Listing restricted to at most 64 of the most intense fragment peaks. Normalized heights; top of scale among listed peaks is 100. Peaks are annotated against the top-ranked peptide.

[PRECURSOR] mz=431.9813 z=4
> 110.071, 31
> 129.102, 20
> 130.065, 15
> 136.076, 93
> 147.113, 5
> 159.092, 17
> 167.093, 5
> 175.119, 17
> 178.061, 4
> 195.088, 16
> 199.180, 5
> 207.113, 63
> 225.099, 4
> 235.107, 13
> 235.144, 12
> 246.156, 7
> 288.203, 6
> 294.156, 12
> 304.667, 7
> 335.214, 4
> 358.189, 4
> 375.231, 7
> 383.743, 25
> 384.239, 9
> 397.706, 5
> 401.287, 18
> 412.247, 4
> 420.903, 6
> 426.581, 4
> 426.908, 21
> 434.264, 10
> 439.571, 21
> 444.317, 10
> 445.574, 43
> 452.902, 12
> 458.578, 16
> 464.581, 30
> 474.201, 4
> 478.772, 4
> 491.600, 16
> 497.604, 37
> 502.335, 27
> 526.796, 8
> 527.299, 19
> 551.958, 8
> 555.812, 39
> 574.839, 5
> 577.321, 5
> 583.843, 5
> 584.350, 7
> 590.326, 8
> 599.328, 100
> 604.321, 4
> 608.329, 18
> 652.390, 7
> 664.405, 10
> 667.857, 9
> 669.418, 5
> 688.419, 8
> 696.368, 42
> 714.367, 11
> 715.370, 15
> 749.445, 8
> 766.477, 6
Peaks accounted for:
y10++: 599.328
Imm-Y: 136.076
a2+: 207.113
y11+++: 445.574
y12++: 696.368
y9++: 555.812
y13+++: 497.604
Imm-H: 110.071
y12+++: 464.581
y8++: 527.299
Imm-W: 159.092
y1+: 175.119
internal GH: 195.088
b2+: 235.107
internal VGH: 294.156
y7++: 434.264
y11++: 667.857
y14+++: 551.958
y10-H2O++: 590.326
y6-NH3+: 749.445
y5-NH3+: 652.390
internal GH-CO: 167.093
y5+: 669.418
internal HS: 225.099
y5++: 335.214
Rank 1: AYVGHSGWTPPQLRR (confidence 99%)
Mods: none
Formula: C78H117N25O20
Calculated monoisotopic mass: 1723.8907 Da
Precursor mass error: +3.1 ppm
Explained intensity: 62%
Cleavages seen: 10 of 14
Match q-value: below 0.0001
Precursor neutral mass: 1723.896 Da
Residues the ladder does not order: T9-P10, P11-R14
Probably co-isolated: HRVTNWTLLR, charge 3, m/z 432.58; its peaks: y2+ 288.203, y3+ 401.287, y4+ 502.335, b5+ 608.329, y5+ 688.419

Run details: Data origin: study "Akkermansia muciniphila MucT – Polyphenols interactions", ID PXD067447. Sampled organism(s): Akkermansia muciniphila ATCC BAA-835. Recorded for this sample: strain: MucT (ATCC BAA-835); material: cells; medium: basal medium; treatment: vehicle control; time: 21 h. Proteins were cut into peptides with trypsin. Acquired on Orbitrap Exploris 480 with HCD.